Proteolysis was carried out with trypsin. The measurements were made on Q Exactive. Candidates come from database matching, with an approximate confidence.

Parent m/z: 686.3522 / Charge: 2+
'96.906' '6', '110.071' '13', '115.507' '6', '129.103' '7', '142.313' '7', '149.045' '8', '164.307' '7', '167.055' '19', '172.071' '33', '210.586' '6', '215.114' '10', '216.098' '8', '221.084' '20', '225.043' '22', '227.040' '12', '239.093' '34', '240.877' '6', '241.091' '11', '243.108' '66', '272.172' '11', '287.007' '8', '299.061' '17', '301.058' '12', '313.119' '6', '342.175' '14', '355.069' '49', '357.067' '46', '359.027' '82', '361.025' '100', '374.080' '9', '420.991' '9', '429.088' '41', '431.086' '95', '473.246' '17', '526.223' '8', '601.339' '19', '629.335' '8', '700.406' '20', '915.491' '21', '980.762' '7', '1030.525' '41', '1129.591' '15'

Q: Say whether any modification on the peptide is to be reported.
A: Modifications to report: none.

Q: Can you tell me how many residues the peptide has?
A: A total of 13 residues.

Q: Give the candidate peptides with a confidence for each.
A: NGAVDSQVKSNPR, 99%

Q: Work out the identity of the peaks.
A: 172.071 = b2 | 215.114 = a3 | 243.108 = b3 | 272.172 = y2 | 342.175 = b4 | 473.246 = y4 | 526.223 = b6-H2O | 601.339 = y5 | 629.335 = y12 2+ | 700.406 = y6 | 915.491 = y8 | 1030.525 = y9 | 1129.591 = y10

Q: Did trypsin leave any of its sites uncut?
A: 1, located after K9.

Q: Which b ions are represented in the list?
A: b2, b3 and b4.

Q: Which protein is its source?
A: Large ribosomal subunit protein uL2cz/uL2cy (rpl2-A, P56791), residues 15 to 27 (not unique: other genes encoding it, 1).

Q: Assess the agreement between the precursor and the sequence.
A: The expected m/z is 686.3524, making the error -0.3 ppm.